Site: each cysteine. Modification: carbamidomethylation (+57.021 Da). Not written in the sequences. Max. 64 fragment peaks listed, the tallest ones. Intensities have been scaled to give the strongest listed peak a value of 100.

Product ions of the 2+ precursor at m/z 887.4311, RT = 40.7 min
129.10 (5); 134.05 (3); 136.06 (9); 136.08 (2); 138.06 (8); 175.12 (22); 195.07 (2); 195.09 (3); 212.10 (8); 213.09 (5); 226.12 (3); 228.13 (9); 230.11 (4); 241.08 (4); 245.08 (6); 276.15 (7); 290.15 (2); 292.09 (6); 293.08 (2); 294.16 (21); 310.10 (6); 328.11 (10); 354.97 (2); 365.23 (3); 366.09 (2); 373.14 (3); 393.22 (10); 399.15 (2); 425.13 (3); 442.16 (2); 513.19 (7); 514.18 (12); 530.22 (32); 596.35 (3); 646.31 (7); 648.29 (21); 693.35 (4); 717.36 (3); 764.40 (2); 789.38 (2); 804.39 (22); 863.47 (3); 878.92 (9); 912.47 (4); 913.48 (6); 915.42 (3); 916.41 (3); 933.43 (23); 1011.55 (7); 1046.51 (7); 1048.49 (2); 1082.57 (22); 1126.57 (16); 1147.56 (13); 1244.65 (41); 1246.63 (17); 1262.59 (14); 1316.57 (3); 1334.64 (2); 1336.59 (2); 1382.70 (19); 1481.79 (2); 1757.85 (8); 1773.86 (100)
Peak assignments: [(175.12, "y1"), (513.19, "b4-NH3"), (530.22, "b4"), (648.29, "y5"), (878.92, "precursor-NH3++"), (912.47, "b8"), (1011.55, "b9"), (1126.57, "b10"), (1244.65, "y11"), (1773.86, "precursor")]
Proposed peptides:
* REEDGIVLVDQNACR (good, 90%)
PTMs: only the fixed ones; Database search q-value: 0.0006; Order taken from the database: R1-D4, G5-L8, Q11-C14
Probable second peptide in the scan: NPDDADTLESANEIDR (2+), giving b2 212.10, y2 290.15, b4 442.16, y5 646.31, y7 804.39, y8 933.43, y9 1046.51, y10 1147.56, y11 1262.59

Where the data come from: Conditions of this sample: organism: Bacillus sp. The protease here was trypsin.